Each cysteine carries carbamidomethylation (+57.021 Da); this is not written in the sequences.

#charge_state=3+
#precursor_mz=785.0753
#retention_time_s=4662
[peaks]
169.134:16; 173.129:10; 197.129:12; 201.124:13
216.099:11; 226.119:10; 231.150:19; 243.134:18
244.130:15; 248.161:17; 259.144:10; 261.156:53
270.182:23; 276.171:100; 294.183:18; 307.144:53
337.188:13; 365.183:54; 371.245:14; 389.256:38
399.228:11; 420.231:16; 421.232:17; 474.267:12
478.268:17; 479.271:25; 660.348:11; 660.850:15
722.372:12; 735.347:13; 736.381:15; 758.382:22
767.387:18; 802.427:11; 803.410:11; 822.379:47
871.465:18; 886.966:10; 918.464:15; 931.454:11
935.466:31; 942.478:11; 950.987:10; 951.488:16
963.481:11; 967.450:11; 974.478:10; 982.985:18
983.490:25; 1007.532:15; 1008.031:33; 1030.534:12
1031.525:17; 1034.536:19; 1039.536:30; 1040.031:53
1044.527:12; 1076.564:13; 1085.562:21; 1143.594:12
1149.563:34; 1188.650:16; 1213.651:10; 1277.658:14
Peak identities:
  276.171 b2
  261.156 y2
  1040.031 y18 2+ M+1
  822.379 y7
  389.256 b3
  1149.563 y10
  1008.031 y18-CH4SO 2+ M+1
  935.466 y8
  1039.536 y18 2+
  983.490 y17 2+ M+1
  758.382 y7-CH4SO
  1085.562 y10-CH4SO
  1034.536 y9
  871.465 y8-CH4SO
  982.985 y17 2+
  243.134 internal IE
  951.488 y17-CH4SO 2+ M+1
  918.464 y16 2+
  1007.532 y18-CH4SO 2+
  244.130 y2-NH3
  660.850 b11 2+ M+1
  371.245 b3-H2O
  1277.658 y11
  201.124 internal LS
  735.347 y6
  1076.564 b9
  474.267 y4
  660.348 b11 2+
  963.481 b8
  216.099 internal TN
  950.987 y17-CH4SO 2+
  1213.651 y11-CH4SO
  974.478 y17-NH3 2+
  173.129 internal LS-CO
  259.144 b2-NH3
Proposed peptide: FKIETETNLKDVLSNM(+15.99)NVNK
Match confidence: 99%
Mods: oxidation on M16
Error: +1.9 ppm
Bonds covered: 12 of 19
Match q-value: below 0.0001
Measured neutral mass: 2352.204 Da

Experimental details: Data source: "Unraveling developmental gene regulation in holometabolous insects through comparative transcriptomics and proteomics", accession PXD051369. The material is from Bombyx mori. Recorded for this sample: material: whole animal; time: pupa, day 3 post-pupation; stage: pupa. Cleavage enzyme: trypsin. Instrument: Orbitrap Exploris 480, HCD.